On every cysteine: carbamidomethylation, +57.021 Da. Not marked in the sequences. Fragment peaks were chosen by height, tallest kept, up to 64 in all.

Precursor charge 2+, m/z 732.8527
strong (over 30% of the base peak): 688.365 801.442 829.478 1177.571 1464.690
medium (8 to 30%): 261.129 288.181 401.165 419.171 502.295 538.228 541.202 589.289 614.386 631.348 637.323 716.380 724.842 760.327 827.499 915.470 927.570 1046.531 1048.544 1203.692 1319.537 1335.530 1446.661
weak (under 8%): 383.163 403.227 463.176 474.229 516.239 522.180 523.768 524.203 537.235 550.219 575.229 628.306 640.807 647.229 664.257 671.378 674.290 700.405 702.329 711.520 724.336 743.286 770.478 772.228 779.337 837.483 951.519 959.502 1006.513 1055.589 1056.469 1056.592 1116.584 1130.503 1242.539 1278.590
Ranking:
  WTMMNLGEVDIR | very strong
Explained intensity: 51% | Backbone bonds with an ion: 8 of 11 | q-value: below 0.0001 | Order taken from the database: W1-T2, D10-R12
What each peak is: 1464.690 -> p, 688.365 -> y6, 1177.571 -> y10, 801.442 -> y7, 1046.531 -> y9, 760.327 -> b6-17, 401.165 -> b3-18, 589.289 -> y10^2, 502.295 -> y4, 419.171 -> b3, 631.348 -> y5, 403.227 -> y3, 647.229 -> b5-17, 550.219 -> b4, 523.768 -> y9^2, 724.336 -> p-17^2, 664.257 -> b5
Another precursor seems to contribute: IM[Oxidation]FEVGGVPLSVAK, charge 2, m/z 731.90; its peaks: 261.129 -> b2, 537.235 -> b4, 614.386 -> y6, 770.478 -> y8, 827.499 -> y9

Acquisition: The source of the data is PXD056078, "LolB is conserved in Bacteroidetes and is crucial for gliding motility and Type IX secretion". The biological material was derived from Flavobacterium johnsoniae. The enzyme used for digestion was trypsin. The peptides were measured on timsTOF Pro.